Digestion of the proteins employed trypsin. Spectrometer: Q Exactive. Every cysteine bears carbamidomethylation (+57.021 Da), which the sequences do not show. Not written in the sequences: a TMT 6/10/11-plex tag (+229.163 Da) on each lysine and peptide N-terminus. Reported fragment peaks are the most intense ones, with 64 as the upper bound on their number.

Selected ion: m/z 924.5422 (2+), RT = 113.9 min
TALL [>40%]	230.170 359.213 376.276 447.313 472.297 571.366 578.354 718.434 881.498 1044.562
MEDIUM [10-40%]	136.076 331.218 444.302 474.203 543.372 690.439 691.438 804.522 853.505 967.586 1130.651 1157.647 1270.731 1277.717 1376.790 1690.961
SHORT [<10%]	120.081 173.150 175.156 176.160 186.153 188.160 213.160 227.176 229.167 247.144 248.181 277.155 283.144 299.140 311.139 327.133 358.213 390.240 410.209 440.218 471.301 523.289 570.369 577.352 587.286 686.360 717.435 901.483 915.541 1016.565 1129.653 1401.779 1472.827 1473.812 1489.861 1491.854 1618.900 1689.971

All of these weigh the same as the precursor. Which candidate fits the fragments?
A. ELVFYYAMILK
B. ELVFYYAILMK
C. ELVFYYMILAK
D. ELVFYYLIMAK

Candidate D. Series b and y, matched ions: 14 for A, 14 for B, 16 for C and 19 for D.

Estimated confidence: confident
Ion assignments: 359.213 -> b1 | 230.170 -> tag ion | 571.366 -> b3 | 472.297 -> b2 | 718.434 -> b4 | 376.276 -> y1 | 578.354 -> y3 | 447.313 -> y2 | 881.498 -> b5 | 1044.562 -> b6 | 1157.647 -> b7 | 691.438 -> y4 | 331.218 -> a1 | 1277.717 -> y8 | 804.522 -> y5 | 136.076 -> Imm-Y | 967.586 -> y6 | 444.302 -> a2 | 1130.651 -> y7 | 1270.731 -> b8 | 543.372 -> a3 | 474.203 -> int(FYY) | 853.505 -> a5 | 1376.790 -> y9 | 690.439 -> a4 | 311.139 -> int(FY) | 1016.565 -> a6 | 120.081 -> Imm-F | 327.133 -> int(YY) | 1489.861 -> y10 | 1401.779 -> b9 | 587.286 -> int(FYYL) | 440.218 -> int(YYL) | 277.155 -> int(YL) | 283.144 -> int(FY-CO) | 299.140 -> int(YY-CO) | 915.541 -> p-H2O(2+) | 410.209 -> int(VFY) | 247.144 -> int(VF) | 1129.653 -> a7 | 213.160 -> int(LV) | 390.240 -> int(YLI) | 523.289 -> int(LVFY) | 227.176 -> int(LI)